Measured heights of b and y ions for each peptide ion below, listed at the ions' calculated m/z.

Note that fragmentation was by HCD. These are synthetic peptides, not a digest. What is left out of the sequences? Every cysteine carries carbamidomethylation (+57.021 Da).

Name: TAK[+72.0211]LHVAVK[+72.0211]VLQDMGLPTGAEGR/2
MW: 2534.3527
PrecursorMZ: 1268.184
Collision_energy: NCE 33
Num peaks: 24
175.119 18 y(1)
232.140 26 y(2)
373.208 62 b(3)
486.292 27 b(4)
623.351 86 b(5)
687.342 71 y(7)
722.420 63 b(6)
793.457 60 b(7)
857.448 20 y(9)
892.525 37 b(8)
988.488 84 y(10)
1025.541 9 y(19) 2+
1092.641 28 b(9)
1103.515 24 y(11)
1191.710 24 b(10)
1231.574 35 y(12)
1304.794 15 b(11)
1344.658 53 y(13)
1443.726 42 y(14)
1547.879 14 b(13)
1643.842 62 y(15)
1742.911 24 y(16)
1813.948 100 y(17)
1913.016 37 y(18)

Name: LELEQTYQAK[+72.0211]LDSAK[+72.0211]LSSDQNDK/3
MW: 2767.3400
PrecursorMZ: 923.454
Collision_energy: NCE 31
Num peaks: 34
147.113 8 y(1)
243.134 40 b(2)
262.140 5 y(2)
356.218 17 b(3)
376.183 25 y(3)
397.170 2 y(7) 2+
485.261 5 b(4)
504.241 15 y(4)
553.770 5 y(9) 2+
613.319 9 b(5)
619.268 13 y(5)
638.825 4 b(10) 2+
695.367 1 b(11) 2+
706.300 33 y(6)
714.367 13 b(6)
752.880 2 b(12) 2+
793.332 100 y(7)
877.430 5 b(7)
906.416 74 y(8)
1005.489 5 b(8)
1076.526 15 b(9)
1078.521 1 y(18) 2+
1106.532 21 y(9)
1142.551 1 y(19) 2+
1177.570 5 y(10)
1264.602 11 y(11)
1276.642 10 b(10)
1379.629 18 y(12)
1389.726 4 b(11)
1492.713 2 y(13)
1504.753 1 b(12)
1662.822 1 b(14)
1692.829 1 y(14)
1862.938 1 b(15)

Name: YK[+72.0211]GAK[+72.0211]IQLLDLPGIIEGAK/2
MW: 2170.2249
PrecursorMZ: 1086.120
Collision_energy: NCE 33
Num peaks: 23
147.113 12 y(1)
218.150 5 y(2)
275.171 16 y(3)
364.187 30 b(2)
404.214 22 y(4)
421.208 40 b(3)
492.245 23 b(4)
517.298 27 y(5)
630.382 2 y(6)
687.404 4 y(7)
692.361 11 b(5)
784.456 100 y(8)
805.445 8 b(6)
897.540 29 y(9)
933.504 4 b(7)
1012.567 21 y(10)
1125.651 17 y(11)
1238.735 14 y(12)
1274.699 2 b(10)
1366.794 10 y(13)
1479.878 8 y(14)
1679.994 3 y(15)
1808.053 3 y(17)

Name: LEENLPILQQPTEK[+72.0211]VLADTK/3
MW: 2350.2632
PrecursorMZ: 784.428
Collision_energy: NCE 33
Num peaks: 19
147.113 17 y(1)
243.134 42 b(2)
248.160 35 y(2)
363.187 12 y(3)
372.177 7 b(3)
434.225 17 y(4)
486.219 22 b(4)
547.309 20 y(5)
587.322 21 y(10) 2+
599.304 35 b(5)
646.377 19 y(6)
696.356 84 b(6)
809.440 55 b(7)
846.493 18 y(7)
922.524 6 b(8)
975.536 7 y(8)
1076.583 14 y(9)
1173.636 100 y(10)
1301.695 18 y(11)

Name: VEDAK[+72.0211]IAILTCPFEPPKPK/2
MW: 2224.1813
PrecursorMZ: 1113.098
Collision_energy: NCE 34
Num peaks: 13
147.113 6 y(1)
229.118 8 b(2)
244.166 12 y(2)
344.145 12 b(3)
415.182 13 b(4)
469.313 5 y(4)
566.366 100 y(5)
615.298 14 b(5)
695.409 4 y(6)
728.383 7 b(6)
799.420 13 b(7)
912.504 6 b(8)
939.530 17 y(8)

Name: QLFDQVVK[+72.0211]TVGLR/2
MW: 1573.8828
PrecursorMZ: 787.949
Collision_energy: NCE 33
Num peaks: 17
175.119 24 y(1)
242.150 25 b(2)
288.203 6 y(2)
345.224 26 y(3)
389.218 14 b(3)
444.293 13 y(4)
504.245 9 b(4)
545.341 33 y(5)
632.304 2 b(5)
745.457 54 y(6)
844.525 100 y(7)
943.594 51 y(8)
1071.652 39 y(9)
1131.604 2 b(9)
1186.679 48 y(10)
1333.747 69 y(11)
1446.832 4 y(12)

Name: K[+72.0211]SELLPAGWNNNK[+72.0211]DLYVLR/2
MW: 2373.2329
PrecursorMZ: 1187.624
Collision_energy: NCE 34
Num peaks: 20
175.119 17 y(1)
288.155 35 b(2)
288.203 10 y(2)
387.271 7 y(3)
417.198 60 b(3)
530.282 31 b(4)
550.335 8 y(4)
643.366 4 b(5)
663.419 26 y(5)
778.446 12 y(6)
866.444 15 y(14) 2+
978.562 5 y(7)
1092.605 6 y(8)
1206.648 10 y(9)
1320.691 17 y(10)
1506.770 4 y(11)
1563.791 16 y(12)
1634.828 11 y(13)
1731.881 100 y(14)
1844.965 9 y(15)

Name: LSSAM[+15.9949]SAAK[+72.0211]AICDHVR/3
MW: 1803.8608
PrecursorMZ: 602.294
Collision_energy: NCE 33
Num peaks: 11
175.119 71 y(1)
201.123 71 b(2)
206.127 5 y(3) 2+
274.187 33 y(2)
288.155 7 b(3)
359.193 8 b(4)
411.246 100 y(3)
506.228 6 b(5)
526.273 58 y(4)
664.297 9 b(7)
735.334 16 b(8)

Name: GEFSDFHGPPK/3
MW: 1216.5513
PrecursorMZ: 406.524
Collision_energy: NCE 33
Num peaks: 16
147.113 40 y(1)
171.113 2 y(3) 2+
187.071 54 b(2)
244.166 58 y(2)
268.153 11 y(5) 2+
341.218 86 y(3)
341.687 23 y(6) 2+
398.240 100 y(4)
399.201 12 y(7) 2+
439.177 3 b(8) 2+
442.717 32 y(8) 2+
516.251 4 y(9) 2+
535.299 38 y(5)
682.367 27 y(6)
797.394 31 y(7)
884.426 49 y(8)

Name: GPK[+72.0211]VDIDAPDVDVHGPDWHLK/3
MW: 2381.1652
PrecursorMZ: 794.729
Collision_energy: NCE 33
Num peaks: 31
147.113 6 y(1)
155.081 7 b(2)
260.197 7 y(2)
355.198 100 b(3)
397.256 6 y(3)
454.266 10 b(4)
495.251 6 y(8) 2+
544.785 3 y(9) 2+
569.293 5 b(5)
583.335 15 y(4)
651.833 5 y(11) 2+
682.377 2 b(6)
698.362 1 y(5)
757.873 18 y(13) 2+
793.392 10 y(14) 2+
795.415 13 y(6)
797.404 2 b(7)
850.905 5 y(15) 2+
852.436 25 y(7)
868.441 1 b(8)
907.447 3 y(16) 2+
964.961 7 y(17) 2+
989.495 21 y(8)
1014.495 4 y(18) 2+
1088.564 9 y(9)
1203.591 10 y(10)
1302.659 4 y(11)
1417.686 4 y(12)
1514.739 19 y(13)
1585.776 3 y(14)
1700.803 2 y(15)

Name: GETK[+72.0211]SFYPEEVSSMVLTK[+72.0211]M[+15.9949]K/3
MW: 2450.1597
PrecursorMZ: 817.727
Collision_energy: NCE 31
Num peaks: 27
147.113 30 y(1)
187.071 21 b(2)
294.148 46 y(2)
404.236 5 y(6) 2+
469.756 11 y(7) 2+
488.235 23 b(4)
494.264 57 y(3)
556.251 8 b(9) 2+
575.267 36 b(5)
595.312 54 y(4)
606.322 1 y(10) 2+
670.306 11 b(11) 2+
708.396 100 y(5)
722.336 14 b(6)
783.891 1 y(13) 2+
807.464 72 y(6)
872.393 2 b(15) 2+
885.399 33 b(7)
938.505 20 y(7)
1025.537 34 y(8)
1111.494 8 b(9)
1112.569 75 y(9)
1197.576 3 y(19) 2+
1211.637 2 y(10)
1240.537 29 b(10)
1340.680 16 y(11)
1566.775 3 y(13)

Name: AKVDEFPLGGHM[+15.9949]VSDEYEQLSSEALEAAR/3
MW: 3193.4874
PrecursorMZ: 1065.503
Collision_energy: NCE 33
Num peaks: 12
175.119 52 y(1)
200.139 42 b(2)
317.193 18 y(3)
630.357 28 y(6)
690.346 22 b(6)
759.400 26 y(7)
846.432 20 y(8)
933.464 100 y(9)
1046.548 42 y(10)
1174.606 30 y(11)
1303.649 33 y(12)
1466.712 16 y(13)

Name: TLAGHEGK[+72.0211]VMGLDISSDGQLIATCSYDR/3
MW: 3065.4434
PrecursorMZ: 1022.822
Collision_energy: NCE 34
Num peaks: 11
175.119 100 y(1)
215.139 12 b(2)
290.146 10 y(2)
609.299 15 b(6)
866.437 39 b(8)
965.505 48 b(9)
1051.480 24 y(19) 2+
1096.546 25 b(10)
1153.567 15 b(11)
1266.651 13 b(12)
1381.678 28 b(13)